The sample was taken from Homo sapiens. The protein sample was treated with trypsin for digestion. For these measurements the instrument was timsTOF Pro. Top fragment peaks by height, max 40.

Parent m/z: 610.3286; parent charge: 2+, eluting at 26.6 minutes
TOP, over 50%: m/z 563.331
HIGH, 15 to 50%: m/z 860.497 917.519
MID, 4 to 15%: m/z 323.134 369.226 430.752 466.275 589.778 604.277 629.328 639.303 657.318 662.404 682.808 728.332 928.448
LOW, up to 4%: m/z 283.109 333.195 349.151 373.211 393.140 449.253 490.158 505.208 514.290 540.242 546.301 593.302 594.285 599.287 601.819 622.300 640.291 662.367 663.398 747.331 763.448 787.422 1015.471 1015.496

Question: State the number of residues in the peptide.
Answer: Its length is 12 residues.

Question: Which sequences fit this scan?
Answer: SSQGPTVPPPPR
ID confidence: very high, 99%

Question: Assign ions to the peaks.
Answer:
y3	369.226
y8++	430.752
y4-NH3	449.253
y4	466.275
y10-H2O++	514.290
b6-H2O	540.242
y5-NH3	546.301
y5	563.331
prec-NH3++	601.819
a7	629.328
b7-H2O	639.303
b7-NH3	640.291
b7	657.318
y6	662.404
y7	763.448
y8	860.497
y9	917.519

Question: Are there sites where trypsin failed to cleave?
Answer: It has none.

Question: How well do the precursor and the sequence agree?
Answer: Compared with the calculated m/z (610.3251), the error amounts to +5.7 ppm.